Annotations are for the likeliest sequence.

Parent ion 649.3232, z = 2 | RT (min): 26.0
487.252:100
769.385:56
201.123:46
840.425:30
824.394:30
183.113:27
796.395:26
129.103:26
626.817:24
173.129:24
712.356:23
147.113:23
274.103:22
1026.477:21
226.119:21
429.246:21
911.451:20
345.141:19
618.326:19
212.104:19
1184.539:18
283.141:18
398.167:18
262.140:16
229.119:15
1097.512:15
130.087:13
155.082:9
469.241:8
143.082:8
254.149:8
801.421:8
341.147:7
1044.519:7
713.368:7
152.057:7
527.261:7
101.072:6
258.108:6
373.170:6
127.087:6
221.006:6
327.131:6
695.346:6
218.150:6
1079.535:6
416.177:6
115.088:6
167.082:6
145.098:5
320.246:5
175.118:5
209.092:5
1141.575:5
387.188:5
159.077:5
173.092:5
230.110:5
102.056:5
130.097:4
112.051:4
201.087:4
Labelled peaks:
* 147.113 = y_1 +K
* 262.140 = y_2 +D
* 487.252 = y_4 +PQ
* 712.356 = y_6 +PQ
* 769.385 = y_7 +G
* 840.425 = y_8 +A
* 911.451 = y_9 +A
* 1026.477 = y_10 +D
* 1097.512 = y_11 +A
* 1184.539 = y_12 +S
* 201.123 = b_2 +IS
* 387.188 = b_4 +AD
* 129.103 = y_1-H2O
* 130.087 = y_1-NH3
* 373.170 = y_3-NH3
* 469.241 = y_4-H2O
* 695.346 = y_6-NH3
* 183.113 = b_2-H2O
* 254.149 = b_3-H2O
* 173.129 = a_2
* 115.088 = AA-CO internal
* 127.087 = GP-CO internal
* 143.082 = AA internal
* 155.082 = GP internal
* 159.077 = SA internal
* 226.119 = PQ internal
* 258.108 = ADA internal
* 274.103 = SAD internal
* 283.141 = GPQ internal
* 341.147 = PQD internal
* 345.141 = SADA internal
* 101.072 = imm(Q)
Ranking: {"ISADAAGPQPQDK": 0.99}
Modified residues: none
Formula: C54H88N16O21
Theoretical neutral mass: 1296.6310 Da
Mass error: +0.7 ppm
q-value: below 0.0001
Taxon: Drosophila melanogaster
Precursor neutral mass: 1296.632 Da
Order not fixed by the main ion series: P8-Q9, P10-Q11

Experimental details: Sample from Drosophila melanogaster. Protease used: trypsin. Spectra were recorded on Q Exactive using HCD fragmentation.